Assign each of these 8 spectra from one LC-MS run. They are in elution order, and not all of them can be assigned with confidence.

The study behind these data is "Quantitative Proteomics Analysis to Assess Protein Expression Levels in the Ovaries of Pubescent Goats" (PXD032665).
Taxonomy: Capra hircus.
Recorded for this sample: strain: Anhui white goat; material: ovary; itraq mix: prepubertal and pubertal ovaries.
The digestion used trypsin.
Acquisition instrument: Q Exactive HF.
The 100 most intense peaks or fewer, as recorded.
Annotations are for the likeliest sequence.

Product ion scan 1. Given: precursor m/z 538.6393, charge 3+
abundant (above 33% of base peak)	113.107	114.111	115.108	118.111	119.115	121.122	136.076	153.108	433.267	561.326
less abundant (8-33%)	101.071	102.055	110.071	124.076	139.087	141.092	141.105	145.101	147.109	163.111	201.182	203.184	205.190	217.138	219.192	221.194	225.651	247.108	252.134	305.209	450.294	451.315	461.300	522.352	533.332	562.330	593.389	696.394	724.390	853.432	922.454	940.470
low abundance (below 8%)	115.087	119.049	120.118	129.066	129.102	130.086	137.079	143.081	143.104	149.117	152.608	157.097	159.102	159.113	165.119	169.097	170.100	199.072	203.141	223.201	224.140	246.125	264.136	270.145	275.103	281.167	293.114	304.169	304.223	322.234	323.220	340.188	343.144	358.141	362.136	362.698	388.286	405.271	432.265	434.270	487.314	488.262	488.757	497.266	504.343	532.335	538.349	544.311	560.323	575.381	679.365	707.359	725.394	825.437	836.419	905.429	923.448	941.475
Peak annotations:
| m/z | ion |
|---|---|
| 451.315 | y1 +K(itraq8) |
| 522.352 | y2 +A |
| 593.389 | y3 +A |
| 433.267 | b1 +(itraq8)-Q |
| 561.326 | b2 +Q |
| 724.390 | b3 +Y |
| 853.432 | b4 +E |
| 922.454 | b5 +S(-h2o) |
| 504.343 | y2-H2O |
| 575.381 | y3-H2O |
| 707.359 | b3-NH3 |
| 905.429 | b5-NH3 |
| 405.271 | a1 |
| 533.332 | a2 |
| 696.394 | a3 |
| 825.437 | a4 |
| 115.087 | internal-AA-CO |
| 143.081 | internal-AA |
| 169.097 | internal-S(-h2o)V |
| 199.072 | internal-ES(-h2o) |
| 275.103 | internal-YE-H2O |
| 293.114 | internal-YE |
| 362.136 | internal-YES(-h2o) |
| 101.071 | immonium Q |
| 102.055 | immonium E |
| 136.076 | immonium Y |
| 305.209 | whole tag |
| 113.107 | reporter |
| 114.111 | reporter |
| 115.108 | reporter |
| 118.111 | reporter |
| 119.115 | reporter |
| 120.118 | reporter |
| 121.122 | reporter |
| 137.079 | immonium Y isotope |
| 434.270 | b1 isotope |
| 562.330 | b2 isotope |
| 725.394 | b3 isotope |
Shortlist:
1. (itraq8)-QQYES(-h2o)VAAK(itraq8) - 0.85
2. other - 0.15
Molecular formula: C58[13C]14H116N18[15N]2O21; Error: -4.6 ppm; Share of listed intensity explained: 66%; Backbone bonds with an ion: 8 of 8; Organism: Capra hircus

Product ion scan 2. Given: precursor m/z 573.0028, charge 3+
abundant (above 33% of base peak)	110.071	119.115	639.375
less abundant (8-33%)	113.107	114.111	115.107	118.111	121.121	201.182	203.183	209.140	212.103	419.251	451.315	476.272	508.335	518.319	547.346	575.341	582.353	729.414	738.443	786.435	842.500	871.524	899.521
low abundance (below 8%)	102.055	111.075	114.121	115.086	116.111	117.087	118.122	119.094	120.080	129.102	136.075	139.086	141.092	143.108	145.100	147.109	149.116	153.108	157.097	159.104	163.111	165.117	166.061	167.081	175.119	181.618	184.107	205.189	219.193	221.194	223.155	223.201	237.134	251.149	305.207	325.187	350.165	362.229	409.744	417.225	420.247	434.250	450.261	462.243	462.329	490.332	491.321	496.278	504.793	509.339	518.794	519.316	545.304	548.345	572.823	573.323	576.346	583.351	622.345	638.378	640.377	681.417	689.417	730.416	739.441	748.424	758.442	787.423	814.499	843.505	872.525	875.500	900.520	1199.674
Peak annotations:
| m/z | ion |
|---|---|
| 451.315 | y1 +K(itraq8) |
| 639.375 | y2 +M(cam) |
| 738.443 | y3 +V |
| 875.500 | y4 +H |
| 1199.674 | y7 +PNL |
| 419.251 | b1 +(itraq8)-N |
| 518.319 | b2 +V |
| 729.414 | b4 +PN |
| 842.500 | b5 +L |
| 622.345 | y2-NH3 |
| 490.332 | a2 |
| 814.499 | a5 |
| 184.107 | internal-PN-CO |
| 209.140 | internal-HV-CO |
| 212.103 | internal-PN |
| 223.155 | internal-LH-CO |
| 237.134 | internal-HV |
| 251.149 | internal-LH |
| 325.187 | internal-PNL |
| 462.243 | internal-PNLH |
| 110.071 | immonium H |
| 113.107 | reporter |
| 114.111 | reporter |
| 114.121 | reporter |
| 115.107 | reporter |
| 116.111 | reporter |
| 118.111 | reporter |
| 118.122 | reporter |
| 119.115 | reporter |
| 121.121 | reporter |
| 111.075 | immonium H isotope |
| 640.377 | y2 isotope |
| 730.416 | b4 isotope |
| 739.441 | y3 isotope |
| 843.505 | b5 isotope |
Shortlist:
1. (itraq8)-NVPNLHVM(cam)K(itraq8) - 0.70
2. other - 0.30

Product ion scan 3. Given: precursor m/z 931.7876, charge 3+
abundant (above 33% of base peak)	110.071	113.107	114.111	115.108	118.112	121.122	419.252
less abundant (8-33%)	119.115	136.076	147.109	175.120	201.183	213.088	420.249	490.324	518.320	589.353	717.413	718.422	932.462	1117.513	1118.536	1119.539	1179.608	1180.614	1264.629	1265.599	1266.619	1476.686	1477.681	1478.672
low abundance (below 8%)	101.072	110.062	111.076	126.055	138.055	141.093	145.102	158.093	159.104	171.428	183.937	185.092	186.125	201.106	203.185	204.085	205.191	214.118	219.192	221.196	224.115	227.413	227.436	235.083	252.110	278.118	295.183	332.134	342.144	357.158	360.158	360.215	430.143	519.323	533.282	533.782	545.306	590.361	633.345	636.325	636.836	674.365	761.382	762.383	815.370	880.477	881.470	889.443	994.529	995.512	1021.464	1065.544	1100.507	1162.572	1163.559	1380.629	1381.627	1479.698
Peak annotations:
| m/z | ion |
|---|---|
| 175.120 | y1 +R |
| 545.306 | y4 +QLE |
| 761.382 | y6 +SE |
| 889.443 | y7 +Q |
| 1117.513 | y9 +PM |
| 1476.686 | y12 +PDF |
| 419.252 | b1 +(itraq8)-N |
| 518.320 | b2 +V |
| 589.353 | b3 +A |
| 717.413 | b4 +Q |
| 880.477 | b5 +Y |
| 994.529 | b6 +N |
| 1065.544 | b7 +A |
| 1179.608 | b8 +N |
| 158.093 | y1-NH3 |
| 1100.507 | y9-NH3 |
| 1162.572 | b8-NH3 |
| 490.324 | a2 |
| 185.092 | internal-PD-CO |
| 213.088 | internal-PD |
| 224.115 | internal-NH-CO |
| 252.110 | internal-NH |
| 357.158 | internal-PMQ |
| 101.072 | immonium Q |
| 110.071 | immonium H |
| 136.076 | immonium Y |
| 113.107 | reporter |
| 114.111 | reporter |
| 115.108 | reporter |
| 118.112 | reporter |
| 119.115 | reporter |
| 121.122 | reporter |
| 111.076 | immonium H isotope |
| 519.323 | b2 isotope |
| 590.361 | b3 isotope |
| 718.422 | b4 isotope |
| 762.383 | y6 isotope |
| 1180.614 | b8 isotope |
| 1477.681 | y12 isotope |
| 1478.672 | y12 2nd isotope |
Shortlist:
1. (itraq8)-NVAQYNANHPDFPMQSEQLER picked at isotope +1 - 0.95
Molecular formula: C113[13C]7H182N35[15N]O39S; Share of listed intensity explained: 70%; Backbone bonds with an ion: 14 of 20

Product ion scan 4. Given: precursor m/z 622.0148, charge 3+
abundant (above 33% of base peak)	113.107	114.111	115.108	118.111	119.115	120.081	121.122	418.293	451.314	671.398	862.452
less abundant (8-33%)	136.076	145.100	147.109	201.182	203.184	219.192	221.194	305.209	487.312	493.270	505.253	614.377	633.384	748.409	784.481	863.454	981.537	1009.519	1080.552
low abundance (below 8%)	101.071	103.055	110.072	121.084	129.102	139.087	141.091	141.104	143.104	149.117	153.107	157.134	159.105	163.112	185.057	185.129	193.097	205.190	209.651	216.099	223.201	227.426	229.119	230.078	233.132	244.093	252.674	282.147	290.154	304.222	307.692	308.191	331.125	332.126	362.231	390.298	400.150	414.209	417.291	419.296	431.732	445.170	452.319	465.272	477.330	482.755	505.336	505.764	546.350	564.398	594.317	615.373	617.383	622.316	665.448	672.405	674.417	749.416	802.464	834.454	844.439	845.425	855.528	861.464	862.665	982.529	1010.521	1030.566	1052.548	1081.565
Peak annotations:
| m/z | ion |
|---|---|
| 451.314 | y1 +K(itraq8) |
| 614.377 | y2 +Y |
| 307.692 | y2^2+ |
| 671.398 | y3 +G |
| 784.481 | y4 +L |
| 418.293 | b1 +(itraq8)-L |
| 633.384 | b3 +SQ |
| 748.409 | b4 +N(deam) |
| 862.452 | b5 +N |
| 1009.519 | b6 +F |
| 1080.552 | b7 +A |
| 487.312 | b2-H2O |
| 844.439 | b5-H2O |
| 845.425 | b5-NH3 |
| 390.298 | a1 |
| 477.330 | a2 |
| 834.454 | a5 |
| 157.134 | internal-AL-CO |
| 185.129 | internal-AL |
| 216.099 | internal-SQ |
| 230.078 | internal-N(deam)N |
| 244.093 | internal-QN(deam) |
| 331.125 | internal-SQN(deam) |
| 101.071 | immonium Q |
| 136.076 | immonium Y |
| 305.209 | whole tag |
| 113.107 | reporter |
| 114.111 | reporter |
| 115.108 | reporter |
| 118.111 | reporter |
| 119.115 | reporter |
| 121.122 | reporter |
| 419.296 | b1 isotope |
| 452.319 | y1 isotope |
| 672.405 | y3 isotope |
| 749.416 | b4 isotope |
| 863.454 | b5 isotope |
| 1010.521 | b6 isotope |
| 1081.565 | b7 isotope |
Shortlist:
1. (itraq8)-LSQN(deam)NFALGYK(itraq8) - 0.98
Molecular formula: C71[13C]14H134N20[15N]2O24; Error: -6.8 ppm; Share of listed intensity explained: 61%; Backbone bonds with an ion: 9 of 10

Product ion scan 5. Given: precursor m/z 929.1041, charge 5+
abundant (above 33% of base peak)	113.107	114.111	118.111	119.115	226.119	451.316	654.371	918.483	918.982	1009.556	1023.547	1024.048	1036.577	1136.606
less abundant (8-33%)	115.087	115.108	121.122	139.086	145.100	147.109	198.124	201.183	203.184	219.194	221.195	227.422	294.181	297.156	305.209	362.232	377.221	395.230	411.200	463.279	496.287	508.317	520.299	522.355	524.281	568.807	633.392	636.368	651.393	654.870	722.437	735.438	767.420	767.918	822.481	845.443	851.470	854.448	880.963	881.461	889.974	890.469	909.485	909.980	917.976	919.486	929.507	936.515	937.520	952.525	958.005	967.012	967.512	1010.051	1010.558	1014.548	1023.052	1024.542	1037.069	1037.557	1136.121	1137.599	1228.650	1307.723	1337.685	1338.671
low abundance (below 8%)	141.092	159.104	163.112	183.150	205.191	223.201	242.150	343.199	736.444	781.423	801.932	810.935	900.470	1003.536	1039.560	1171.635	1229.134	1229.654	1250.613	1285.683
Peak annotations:
| m/z | ion |
|---|---|
| 451.316 | y1 +K(itraq8) |
| 522.355 | y2 +A |
| 651.393 | y3 +E |
| 722.437 | y4 +A |
| 851.470 | y5 +E |
| 952.525 | y6 +T |
| 1039.560 | y7 +S |
| 1136.606 | y8 +P |
| 568.807 | y8^2+ |
| 1337.685 | y10 +SN |
| 1036.577 | y17^2+ |
| 362.232 | b1 +(itraq8)-G |
| 463.279 | b2 +T |
| 520.299 | b3 +G |
| 1307.723 | b7 |
| 654.371 | b7^2+ |
| 767.420 | b9^2+ +PE |
| 810.935 | b10^2+ +S |
| 854.448 | b11^2+ +S |
| 889.974 | b12^2+ +A |
| 918.483 | b13^2+ +G |
| 967.012 | b14^2+ +P |
| 1023.547 | b15^2+ +L |
| 1136.121 | b17^2+ +PQ |
| 1171.635 | b18^2+ +A |
| 1228.650 | b20^2+ +GG |
| 633.392 | y3-H2O |
| 801.932 | b10-H2O^2+ |
| 845.443 | b11-H2O^2+ |
| 880.963 | b12-H2O^2+ |
| 909.485 | b13-H2O^2+ |
| 958.005 | b14-H2O^2+ |
| 1014.548 | b15-H2O^2+ |
| 198.124 | internal-PQ-CO |
| 226.119 | internal-PQ |
| 242.150 | internal-LQ |
| 294.181 | internal-PPV |
| 297.156 | internal-PQA |
| 343.199 | internal-TLQ |
| 395.230 | internal-PPVT |
| 411.200 | internal-PQAGG |
| 524.281 | internal-PQAGGL |
| 636.368 | internal-PPVTLQ |
| 113.107 | reporter |
| 114.111 | reporter |
| 115.108 | reporter |
| 118.111 | reporter |
| 119.115 | reporter |
| 121.122 | reporter |
| 654.870 | b7^2+ isotope |
| 767.918 | b9^2+ isotope |
| 881.461 | b12-H2O^2+ isotope |
| 890.469 | b12^2+ isotope |
| 909.980 | b13-H2O^2+ isotope |
| 918.982 | b13^2+ isotope |
| 919.486 | b13^2+ 2nd isotope |
| 967.512 | b14^2+ isotope |
| 1024.048 | b15^2+ isotope |
| 1024.542 | b15^2+ 2nd isotope |
Shortlist:
1. (itraq8)-GTGPEK(itraq8)EPESSAGPLPQAGGLPPVTLQVSNPSTEAEAK(itraq8) picked at isotope +1 - 0.90
Molecular formula: C181[13C]21H331N52[15N]3O68; Share of listed intensity explained: 72%; Backbone bonds with an ion: 24 of 37

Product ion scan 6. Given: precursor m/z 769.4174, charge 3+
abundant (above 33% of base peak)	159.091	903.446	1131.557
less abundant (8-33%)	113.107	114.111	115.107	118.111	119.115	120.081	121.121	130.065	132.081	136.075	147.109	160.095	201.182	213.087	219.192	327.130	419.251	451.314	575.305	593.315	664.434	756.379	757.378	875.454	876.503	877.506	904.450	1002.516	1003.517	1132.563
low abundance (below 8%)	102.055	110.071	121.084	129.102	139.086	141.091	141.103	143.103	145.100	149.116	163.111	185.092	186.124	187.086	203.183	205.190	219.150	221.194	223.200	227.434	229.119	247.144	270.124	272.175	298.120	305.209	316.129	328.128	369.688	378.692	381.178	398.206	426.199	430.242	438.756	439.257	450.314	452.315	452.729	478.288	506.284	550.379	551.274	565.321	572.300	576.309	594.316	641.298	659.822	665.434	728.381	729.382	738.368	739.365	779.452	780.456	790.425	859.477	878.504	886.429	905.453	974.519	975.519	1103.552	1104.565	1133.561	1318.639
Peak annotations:
| m/z | ion |
|---|---|
| 451.314 | y1 +K(itraq8) |
| 550.379 | y2 +V |
| 779.452 | y4 +N(deam)N |
| 876.503 | y5 +P |
| 438.756 | y5^2+ |
| 419.251 | b1 +(itraq8)-N |
| 506.284 | b2 +S |
| 593.315 | b3 +S |
| 756.379 | b4 +Y |
| 903.446 | b5 +F |
| 1002.516 | b6 +V |
| 1131.557 | b7 +E |
| 859.477 | y5-NH3 |
| 430.242 | y5-NH3^2+ |
| 575.305 | b3-H2O |
| 738.368 | b4-H2O |
| 478.288 | a2 |
| 565.321 | a3 |
| 728.381 | a4 |
| 875.454 | a5 |
| 974.519 | a6 |
| 185.092 | internal-PN(deam)-CO |
| 213.087 | internal-PN(deam) |
| 229.119 | internal-VE |
| 247.144 | internal-FV |
| 316.129 | internal-EW |
| 327.130 | internal-PN(deam)N |
| 426.199 | internal-PN(deam)NV |
| 102.055 | immonium E |
| 136.075 | immonium Y |
| 159.091 | immonium W |
| 305.209 | whole tag |
| 113.107 | reporter |
| 114.111 | reporter |
| 115.107 | reporter |
| 118.111 | reporter |
| 119.115 | reporter |
| 121.121 | reporter |
| 160.095 | immonium W isotope |
| 439.257 | y5^2+ isotope |
| 452.315 | y1 isotope |
| 576.309 | b3-H2O isotope |
| 594.316 | b3 isotope |
| 729.382 | a4 isotope |
| 739.365 | b4-H2O isotope |
| 757.378 | b4 isotope |
| 780.456 | y4 isotope |
| 877.506 | y5 isotope |
| 878.504 | y5 2nd isotope |
| 904.450 | b5 isotope |
| 905.453 | b5 2nd isotope |
| 975.519 | a6 isotope |
| 1003.517 | b6 isotope |
| 1132.563 | b7 isotope |
| 1133.561 | b7 2nd isotope |
Shortlist:
1. (itraq8)-NSSYFVEWIPN(deam)NVK(itraq8) - 0.95
Molecular formula: C93[13C]14H160N24[15N]2O30; Error: +4.3 ppm; Share of listed intensity explained: 77%; Backbone bonds with an ion: 11 of 13

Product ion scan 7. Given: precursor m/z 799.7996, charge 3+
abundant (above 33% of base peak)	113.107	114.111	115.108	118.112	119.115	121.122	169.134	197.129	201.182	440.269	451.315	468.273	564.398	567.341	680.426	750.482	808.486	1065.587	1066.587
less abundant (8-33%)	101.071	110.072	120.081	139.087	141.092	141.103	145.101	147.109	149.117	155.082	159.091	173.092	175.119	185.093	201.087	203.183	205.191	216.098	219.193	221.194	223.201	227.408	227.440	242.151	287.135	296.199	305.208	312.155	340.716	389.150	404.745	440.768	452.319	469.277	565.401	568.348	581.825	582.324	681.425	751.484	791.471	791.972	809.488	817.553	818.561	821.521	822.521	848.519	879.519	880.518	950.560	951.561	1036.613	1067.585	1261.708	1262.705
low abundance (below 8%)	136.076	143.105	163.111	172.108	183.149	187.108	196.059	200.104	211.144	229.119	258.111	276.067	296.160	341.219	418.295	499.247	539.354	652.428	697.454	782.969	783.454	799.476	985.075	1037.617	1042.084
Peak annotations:
| m/z | ion |
|---|---|
| 451.315 | y1 +K(itraq8) |
| 564.398 | y2 +I |
| 750.482 | y3 +W |
| 821.521 | y4 +A |
| 1036.613 | y6 +SQ |
| 468.273 | b1 +(itraq8)-Y |
| 567.341 | b2 +V |
| 680.426 | b3 +L |
| 808.486 | b4 +Q |
| 879.519 | b5 +A |
| 950.560 | b6 +A |
| 1065.587 | b7 +D |
| 1261.708 | b9 +PV |
| 791.471 | b4-NH3 |
| 539.354 | a2 |
| 652.428 | a3 |
| 169.134 | internal-PV-CO |
| 172.108 | internal-QA-CO |
| 187.108 | internal-VS |
| 197.129 | internal-PV |
| 200.104 | internal-QA |
| 216.098 | internal-SQ |
| 242.151 | internal-LQ |
| 287.135 | internal-SQA |
| 296.199 | internal-PVV |
| 312.155 | internal-DPV |
| 341.219 | internal-VLQ |
| 582.324 | internal-PVVSQA |
| 101.071 | immonium Q |
| 136.076 | immonium Y |
| 159.091 | immonium W |
| 113.107 | reporter |
| 114.111 | reporter |
| 115.108 | reporter |
| 118.112 | reporter |
| 119.115 | reporter |
| 121.122 | reporter |
| 452.319 | y1 isotope |
| 469.277 | b1 isotope |
| 565.401 | y2 isotope |
| 568.348 | b2 isotope |
| 681.425 | b3 isotope |
| 751.484 | y3 isotope |
| 809.488 | b4 isotope |
| 822.521 | y4 isotope |
| 880.518 | b5 isotope |
| 951.561 | b6 isotope |
| 1037.617 | y6 isotope |
| 1066.587 | b7 isotope |
| 1067.585 | b7 2nd isotope |
| 1262.705 | b9 isotope |
Shortlist:
1. (itraq8)-YVLQAADPVVSQAWIK(itraq8) picked at isotope +1 - 0.99
Molecular formula: C98[13C]14H178N26[15N]2O29; Share of listed intensity explained: 72%; Backbone bonds with an ion: 13 of 15

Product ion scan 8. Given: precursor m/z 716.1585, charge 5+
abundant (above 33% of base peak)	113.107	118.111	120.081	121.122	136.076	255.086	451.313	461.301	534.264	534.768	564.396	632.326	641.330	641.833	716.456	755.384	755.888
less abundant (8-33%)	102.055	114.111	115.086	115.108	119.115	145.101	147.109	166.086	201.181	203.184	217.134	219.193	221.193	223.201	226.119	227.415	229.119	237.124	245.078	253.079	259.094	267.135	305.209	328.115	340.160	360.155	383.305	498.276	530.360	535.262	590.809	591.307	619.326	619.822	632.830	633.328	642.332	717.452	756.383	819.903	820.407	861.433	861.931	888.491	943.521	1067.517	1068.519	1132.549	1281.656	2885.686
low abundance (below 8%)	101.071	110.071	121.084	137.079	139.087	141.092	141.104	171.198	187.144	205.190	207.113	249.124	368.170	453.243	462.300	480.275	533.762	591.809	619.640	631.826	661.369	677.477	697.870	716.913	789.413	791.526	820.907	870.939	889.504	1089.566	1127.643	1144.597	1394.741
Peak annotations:
| m/z | ion |
|---|---|
| 166.086 | y1 +F |
| 267.135 | y2 +T |
| 1067.517 | b6 |
| 534.264 | b6^2+ |
| 590.809 | b7^2+ +L |
| 1281.656 | b8 +T |
| 641.330 | b8^2+ |
| 1394.741 | b9 +L |
| 697.870 | b9^2+ |
| 755.384 | b10^2+ +D |
| 819.903 | b11^2+ +E |
| 249.124 | y2-H2O |
| 632.326 | b8-H2O^2+ |
| 861.433 | b12-H2O^2+ |
| 360.155 | internal-PFD |
| 889.504 | internal-PK(itraq8)PFD |
| 102.055 | immonium E |
| 136.076 | immonium Y |
| 305.209 | whole tag |
| 113.107 | reporter |
| 114.111 | reporter |
| 115.108 | reporter |
| 118.111 | reporter |
| 119.115 | reporter |
| 121.122 | reporter |
| 137.079 | immonium Y isotope |
| 534.768 | b6^2+ isotope |
| 591.307 | b7^2+ isotope |
| 591.809 | b7^2+ 2nd isotope |
| 632.830 | b8-H2O^2+ isotope |
| 633.328 | b8-H2O^2+ 2nd isotope |
| 641.833 | b8^2+ isotope |
| 642.332 | b8^2+ 2nd isotope |
| 755.888 | b10^2+ isotope |
| 756.383 | b10^2+ 2nd isotope |
| 820.407 | b11^2+ isotope |
| 820.907 | b11^2+ 2nd isotope |
| 861.931 | b12-H2O^2+ isotope |
| 1068.519 | b6 isotope |
Shortlist:
1. (itraq8)-RPC(cam)FSDLTLDETYVPK(itraq8)PFDGESFTF - 0.90
Molecular formula: C150[13C]14H242N36[15N]2O49S; Error: -5.1 ppm; Share of listed intensity explained: 52%; Backbone bonds with an ion: 8 of 24